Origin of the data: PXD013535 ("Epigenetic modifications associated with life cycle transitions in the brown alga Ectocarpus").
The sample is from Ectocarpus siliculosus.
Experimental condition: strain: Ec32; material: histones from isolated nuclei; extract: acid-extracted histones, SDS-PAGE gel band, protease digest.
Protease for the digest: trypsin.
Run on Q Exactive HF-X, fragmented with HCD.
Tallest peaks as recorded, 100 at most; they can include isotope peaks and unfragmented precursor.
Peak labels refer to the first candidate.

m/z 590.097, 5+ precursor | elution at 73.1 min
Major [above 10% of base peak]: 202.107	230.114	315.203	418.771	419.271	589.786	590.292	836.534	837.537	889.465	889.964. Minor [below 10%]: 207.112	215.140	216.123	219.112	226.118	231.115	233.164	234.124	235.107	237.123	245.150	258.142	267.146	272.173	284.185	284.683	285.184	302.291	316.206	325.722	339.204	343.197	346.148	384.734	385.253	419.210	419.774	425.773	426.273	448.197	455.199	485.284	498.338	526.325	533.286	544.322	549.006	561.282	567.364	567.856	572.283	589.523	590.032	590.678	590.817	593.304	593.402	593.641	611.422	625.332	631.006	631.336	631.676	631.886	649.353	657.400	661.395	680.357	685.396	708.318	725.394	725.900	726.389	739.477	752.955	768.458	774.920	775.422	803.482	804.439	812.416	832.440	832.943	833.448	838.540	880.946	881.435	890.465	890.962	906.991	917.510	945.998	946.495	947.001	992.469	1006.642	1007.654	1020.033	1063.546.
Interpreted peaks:
ion	m/z
b6-17^2	346.148
b4	448.197
b8^2	455.199
a5	533.286
b5	561.282
y16^3	593.304
y16^3 iso1	593.641
y17^3	631.006
y17^3 iso1	631.336
y6	661.395
b6	708.318
y13^2	725.394
y13^2 iso1	725.900
y14^2	774.920
y14^2 iso1	775.422
y15^2	832.440
y15^2 iso1	832.943
y15^2 iso2	833.448
y16-17^2	880.946
y16^2	889.465
y16^2 iso1	889.964
y16^2 iso2	890.465
y16^2 iso3	890.962
y17^2	945.998
y17^2 iso1	946.495
y17^2 iso2	947.001
Best match: RGM[Oxidation]SIM[Oxidation]NSFINDVFERVAGESGKLTR (90%)
PTMs: oxidation on M3 and oxidation on M6
Molecular formula: C124H204N38O41S2
Theoretical neutral mass: 2945.4488 Da
Share of listed intensity explained: 18%
Backbone bonds with an ion: 10 of 25
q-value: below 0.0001
Source protein: Histone H2B (Esi_0037_0094, D7FWI8)
Position in protein: 49-74
Protein's organism: Ectocarpus siliculosus
Measured neutral mass: 2945.449 Da
Probably mixed in: TAGIPQLLLPR [z=2] - b3 230.114, y2 272.173, b4 343.197, y3 385.253, y4 498.338, y5 611.422, y6 739.477, y7 836.534, y9 1006.642